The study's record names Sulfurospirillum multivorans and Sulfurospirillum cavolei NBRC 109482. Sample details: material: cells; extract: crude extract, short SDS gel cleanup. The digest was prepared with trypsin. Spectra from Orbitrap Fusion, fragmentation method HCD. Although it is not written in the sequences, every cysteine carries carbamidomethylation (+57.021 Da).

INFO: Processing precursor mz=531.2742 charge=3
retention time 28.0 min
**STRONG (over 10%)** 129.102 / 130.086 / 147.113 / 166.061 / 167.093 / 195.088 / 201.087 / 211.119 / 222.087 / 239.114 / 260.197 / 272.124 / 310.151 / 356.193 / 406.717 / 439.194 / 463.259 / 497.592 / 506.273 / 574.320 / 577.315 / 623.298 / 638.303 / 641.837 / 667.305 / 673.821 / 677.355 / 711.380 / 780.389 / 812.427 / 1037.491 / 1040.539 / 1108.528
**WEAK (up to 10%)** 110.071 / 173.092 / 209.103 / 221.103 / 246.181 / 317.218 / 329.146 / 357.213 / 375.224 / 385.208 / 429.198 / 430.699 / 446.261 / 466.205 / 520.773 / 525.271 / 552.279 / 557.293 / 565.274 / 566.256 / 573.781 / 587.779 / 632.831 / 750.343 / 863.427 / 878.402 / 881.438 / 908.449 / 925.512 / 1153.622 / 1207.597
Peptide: THAELDLTHQEAVK
Est. probability: 99%
PTMs: none | Formula: C68H110N20O24 | Calculated monoisotopic mass: 1590.8002 Da | Precursor mass error: +0.4 ppm | Share of listed intensity explained: 77% | Bonds covered: 13 of 13 | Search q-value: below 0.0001 | Precursor neutral mass: 1590.801 Da | Stretches of unproven order: none
Assigned peaks: 110.071 -> imm. H, 129.102 -> y1-H2O, 130.086 -> y1-NH3, 147.113 -> y1, 173.092 -> int(AE-CO), 201.087 -> int(AE), 209.103 -> int(HA), 211.119 -> a2, 221.103 -> b2-H2O, 239.114 -> b2, 246.181 -> y2, 310.151 -> b3, 317.218 -> y3, 329.146 -> int(QEA), 356.193 -> y6^2, 406.717 -> y7^2, 429.198 -> int(AELD), 439.194 -> b4, 446.261 -> y4, 463.259 -> y8^2, 466.205 -> int(HQEA), 497.592 -> y13^3, 520.773 -> y9^2, 525.271 -> precursor-H2O^3, 552.279 -> b5, 557.293 -> y5-NH3, 565.274 -> b10-NH3^2, 573.781 -> b10^2, 574.320 -> y5, 577.315 -> y10^2, 632.831 -> y11-H2O^2, 638.303 -> b11^2, 641.837 -> y11^2, 667.305 -> b6, 673.821 -> b12^2, 677.355 -> y12^2, 711.380 -> y6, 780.389 -> b7, 812.427 -> y7, 863.427 -> b8-H2O, 881.438 -> b8, 925.512 -> y8, 1040.539 -> y9, 1153.622 -> y10